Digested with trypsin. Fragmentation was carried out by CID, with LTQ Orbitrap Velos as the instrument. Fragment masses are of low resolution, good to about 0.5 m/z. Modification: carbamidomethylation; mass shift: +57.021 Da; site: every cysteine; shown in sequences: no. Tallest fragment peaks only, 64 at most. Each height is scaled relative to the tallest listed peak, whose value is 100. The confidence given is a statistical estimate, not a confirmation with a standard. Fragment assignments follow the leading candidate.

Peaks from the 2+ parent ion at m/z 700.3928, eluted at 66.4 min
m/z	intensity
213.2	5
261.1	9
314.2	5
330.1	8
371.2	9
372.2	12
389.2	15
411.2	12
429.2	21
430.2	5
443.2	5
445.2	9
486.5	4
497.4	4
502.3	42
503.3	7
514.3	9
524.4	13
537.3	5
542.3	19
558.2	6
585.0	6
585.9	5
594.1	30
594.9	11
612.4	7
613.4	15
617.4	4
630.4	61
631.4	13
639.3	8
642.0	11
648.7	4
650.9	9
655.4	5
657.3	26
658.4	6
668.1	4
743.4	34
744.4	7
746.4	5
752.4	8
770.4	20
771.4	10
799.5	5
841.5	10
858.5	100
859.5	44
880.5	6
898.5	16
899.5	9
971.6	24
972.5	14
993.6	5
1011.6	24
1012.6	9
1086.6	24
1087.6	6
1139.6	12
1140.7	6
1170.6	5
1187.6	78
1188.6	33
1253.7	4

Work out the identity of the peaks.
261.1 = y2 +NK | 389.2 = y3 +Q | 502.3 = y4 +I | 630.4 = y5 +Q | 743.4 = y6 +I | 858.5 = y7 +D | 971.6 = y8 +I | 486.5 = y8++ | 1086.6 = y9 +D | 1187.6 = y10 +T | 594.1 = y10++ | 650.9 = y11++ +I | 213.2 = b2 +VI | 314.2 = b3 +T | 429.2 = b4 +D | 542.3 = b5 +I | 657.3 = b6 +D | 770.4 = b7 +I | 898.5 = b8 +Q | 1011.6 = b9 +I | 1139.6 = b10 +Q | 1253.7 = b11 +N | 371.2 = y3-H2O | 612.4 = y5-H2O | 613.4 = y5-NH3 | 841.5 = y7-NH3 | 1170.6 = y10-NH3 | 642.0 = y11-H2O++ | 411.2 = b4-H2O | 524.4 = b5-H2O | 639.3 = b6-H2O | 752.4 = b7-H2O | 880.5 = b8-H2O | 993.6 = b9-H2O | 514.3 = a5 | 372.2 = y3-NH3 or y6++ | 430.2 = b4 isotope | 503.3 = y4 isotope | 631.4 = y5 isotope | 658.4 = b6 isotope | 744.4 = y6 isotope | 771.4 = b7 isotope | 859.5 = y7 isotope | 899.5 = b8 isotope | 972.5 = y8 isotope | 1012.6 = b9 isotope | 1087.6 = y9 isotope | 1140.7 = b10 isotope | 1188.6 = y10 isotope

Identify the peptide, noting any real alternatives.
#1 VITDIDIQIQNK - 0.99

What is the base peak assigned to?
m/z 858.5 is due to y7, that is, the last 7 residues (DIQIQNK), charge 1+.

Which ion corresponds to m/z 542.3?
The peak at m/z 542.3 belongs to b5, i.e. the first 5 residues (VITDI), charge 1+.